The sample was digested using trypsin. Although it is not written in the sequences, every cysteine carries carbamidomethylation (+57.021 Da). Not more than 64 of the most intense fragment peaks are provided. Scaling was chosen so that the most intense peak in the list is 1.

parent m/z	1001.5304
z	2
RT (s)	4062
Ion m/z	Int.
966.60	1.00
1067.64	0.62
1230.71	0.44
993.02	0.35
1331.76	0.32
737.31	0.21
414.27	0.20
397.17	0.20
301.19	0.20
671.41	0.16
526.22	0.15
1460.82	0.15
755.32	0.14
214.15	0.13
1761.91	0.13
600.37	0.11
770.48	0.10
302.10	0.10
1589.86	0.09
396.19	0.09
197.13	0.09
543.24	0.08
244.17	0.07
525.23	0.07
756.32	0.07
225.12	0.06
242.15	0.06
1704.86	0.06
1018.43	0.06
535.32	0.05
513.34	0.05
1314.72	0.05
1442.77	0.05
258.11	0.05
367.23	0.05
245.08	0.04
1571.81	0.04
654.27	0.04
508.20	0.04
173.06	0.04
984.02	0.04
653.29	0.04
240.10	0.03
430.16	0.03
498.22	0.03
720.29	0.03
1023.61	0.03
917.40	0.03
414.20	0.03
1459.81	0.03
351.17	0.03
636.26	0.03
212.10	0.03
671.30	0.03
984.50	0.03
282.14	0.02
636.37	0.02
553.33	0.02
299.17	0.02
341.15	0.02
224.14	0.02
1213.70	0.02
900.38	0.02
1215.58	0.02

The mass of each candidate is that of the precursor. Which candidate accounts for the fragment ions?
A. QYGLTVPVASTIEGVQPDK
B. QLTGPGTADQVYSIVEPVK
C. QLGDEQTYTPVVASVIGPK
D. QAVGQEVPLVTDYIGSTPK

QLGDEQTYTPVVASVIGPK (C).

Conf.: confident
Assigned peaks:
| m/z | ion |
|---|---|
| 173.06 | int GD |
| 197.13 | int PV |
| 214.15 | a2+ |
| 224.14 | b2-H2O+ |
| 225.12 | b2-NH3+ |
| 240.10 | int EQ-H2O |
| 242.15 | b2+ |
| 244.17 | y2+ |
| 245.08 | int DE |
| 258.11 | int EQ |
| 282.14 | b3-NH3+ |
| 299.17 | b3+ |
| 301.19 | y3+ |
| 302.10 | int GDE |
| 367.23 | int PVVA |
| 396.19 | b4-H2O+ |
| 397.17 | b4-NH3+ |
| 414.20 | b4+ |
| 414.27 | y4+ |
| 430.16 | int GDEQ |
| 513.34 | y5+ |
| 525.23 | b5-H2O+ |
| 526.22 | b5-NH3+ |
| 543.24 | b5+ |
| 553.33 | int PVVASV |
| 600.37 | y6+ |
| 653.29 | b6-H2O+ |
| 654.27 | b6-NH3+ |
| 671.30 | b6+ |
| 671.41 | y7+ |
| 755.32 | b7-NH3+ |
| 770.48 | y8+ |
| 917.40 | b8-H2O+ |
| 966.60 | y10+ |
| 993.02 | prec-NH3++ |
| 1067.64 | y11+ |
| 1230.71 | y12+ |
| 1314.72 | y13-NH3+ |
| 1331.76 | y13+ |
| 1459.81 | y14+ |